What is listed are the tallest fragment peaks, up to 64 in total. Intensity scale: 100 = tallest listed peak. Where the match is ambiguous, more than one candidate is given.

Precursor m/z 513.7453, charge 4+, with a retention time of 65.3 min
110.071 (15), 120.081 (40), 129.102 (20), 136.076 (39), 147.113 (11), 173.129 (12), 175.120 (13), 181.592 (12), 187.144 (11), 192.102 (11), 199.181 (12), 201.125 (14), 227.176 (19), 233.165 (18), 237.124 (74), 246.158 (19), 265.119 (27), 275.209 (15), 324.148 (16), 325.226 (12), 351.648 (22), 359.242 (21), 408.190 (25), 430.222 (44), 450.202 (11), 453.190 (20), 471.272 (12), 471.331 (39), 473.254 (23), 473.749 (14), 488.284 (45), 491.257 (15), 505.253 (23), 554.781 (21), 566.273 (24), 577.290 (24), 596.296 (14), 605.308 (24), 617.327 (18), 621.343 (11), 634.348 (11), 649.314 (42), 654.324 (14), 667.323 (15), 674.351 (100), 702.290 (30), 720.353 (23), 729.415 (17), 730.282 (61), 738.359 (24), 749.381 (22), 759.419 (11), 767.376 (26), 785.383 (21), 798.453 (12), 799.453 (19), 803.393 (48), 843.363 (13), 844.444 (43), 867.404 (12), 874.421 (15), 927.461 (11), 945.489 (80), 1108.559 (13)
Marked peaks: y1 +K 147.113, y2 +K 275.209, y4 +PV 471.331, y6 +EE 729.415, y7 +D 844.444, y8 +T 945.489, y8^2 473.254, y9 +Y 1108.559, y9^2 554.781, y10^2 +T 605.308, b5 730.282, b6 +I 843.363, y1-18 129.102, y10-18^2 596.296, a5 702.290, int. PVK 325.226, imm. F 120.081, imm. Y 136.076
First choice: RGFC(cys)FITYTDEEPVKK
P(correct): 85%
Modified residues: cysteinylation on C4
Theoretical neutral mass: 2050.9492 Da
Error: +1.4 ppm
Matched intensity: 33%
Cleavages seen: 9 of 15
Species: Homo sapiens

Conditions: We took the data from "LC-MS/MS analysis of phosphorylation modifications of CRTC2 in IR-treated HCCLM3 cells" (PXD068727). Biological source: Homo sapiens. Cleavage enzyme: trypsin. The spectra come from Orbitrap Eclipse, and fragmentation was by HCD.